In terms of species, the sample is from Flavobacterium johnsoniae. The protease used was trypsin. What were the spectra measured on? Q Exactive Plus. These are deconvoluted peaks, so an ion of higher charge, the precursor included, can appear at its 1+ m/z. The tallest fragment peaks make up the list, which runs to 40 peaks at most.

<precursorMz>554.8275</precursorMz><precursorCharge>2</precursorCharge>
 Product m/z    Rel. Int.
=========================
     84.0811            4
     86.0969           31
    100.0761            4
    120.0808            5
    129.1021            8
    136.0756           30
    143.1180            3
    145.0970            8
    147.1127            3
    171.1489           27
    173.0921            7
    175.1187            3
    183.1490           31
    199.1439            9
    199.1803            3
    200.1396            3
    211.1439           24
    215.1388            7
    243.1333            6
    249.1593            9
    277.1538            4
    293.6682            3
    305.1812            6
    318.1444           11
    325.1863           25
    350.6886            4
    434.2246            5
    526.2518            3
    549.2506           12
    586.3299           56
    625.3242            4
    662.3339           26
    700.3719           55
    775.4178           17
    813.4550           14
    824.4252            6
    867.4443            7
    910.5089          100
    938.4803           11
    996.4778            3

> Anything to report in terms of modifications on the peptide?
No, nothing to report.

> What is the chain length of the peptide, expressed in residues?
10 amino acid residues.

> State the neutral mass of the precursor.
Using (m/z − 1.00728) × 2, the mass is 1107.640 Da.

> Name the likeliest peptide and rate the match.
VVPLNPVTNR
Estimated probability: 99%
Other candidates: none in contention

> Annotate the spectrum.
m/z 175.1187: y1
m/z 586.3299: y5
m/z 293.6682: y5^2+
m/z 700.3719: y6
m/z 350.6886: y6^2+
m/z 813.4550: y7
m/z 910.5089: y8
m/z 199.1439: b2
m/z 171.1489: a2
m/z 183.1490: PL-28 internal
m/z 211.1439: PL internal
m/z 325.1863: PLN internal
m/z 86.0969: imm(L/I)

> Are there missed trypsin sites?
None present.

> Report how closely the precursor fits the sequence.
theoretical_mz=554.8273; error=+0.4 ppm.